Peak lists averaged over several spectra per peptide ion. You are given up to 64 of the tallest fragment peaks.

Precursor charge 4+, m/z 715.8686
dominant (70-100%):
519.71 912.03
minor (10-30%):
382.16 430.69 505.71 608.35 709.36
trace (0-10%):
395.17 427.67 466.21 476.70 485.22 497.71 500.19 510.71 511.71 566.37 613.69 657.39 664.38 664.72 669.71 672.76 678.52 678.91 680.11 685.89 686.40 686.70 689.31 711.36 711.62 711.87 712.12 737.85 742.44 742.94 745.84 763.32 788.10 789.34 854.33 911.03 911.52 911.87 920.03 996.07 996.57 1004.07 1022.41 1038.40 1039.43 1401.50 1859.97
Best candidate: THTC(+57.02)PPC(+57.02)P(+15.99)APELLGGPSVFLFPPKPK
Estimated confidence: medium
Could also be: THTC(+57.02)PPC(+57.02)PAP(+15.99)ELLGGPSVFLFPPKPK - very low
Localization is not certain.
Annotated peaks, assuming the first:
566.37	y5
657.39	y12^2
685.89	y13^2
742.44	y14^2
912.03	y17^2
608.35	y17^3
1004.07	y19^2
669.71	y19^3
500.19	b4
854.33	b7
427.67	b7^2
1038.40	b9
519.71	b9^2
745.84	b13^2
510.71	b9-18^2
711.36	precursor-18^4
711.62	precursor-17^4
686.40	y13^2 iso1
711.87	precursor-17^4 iso1
712.12	precursor-17^4 iso2
742.94	y14^2 iso1

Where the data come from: MS2 fragmentation method: HCD.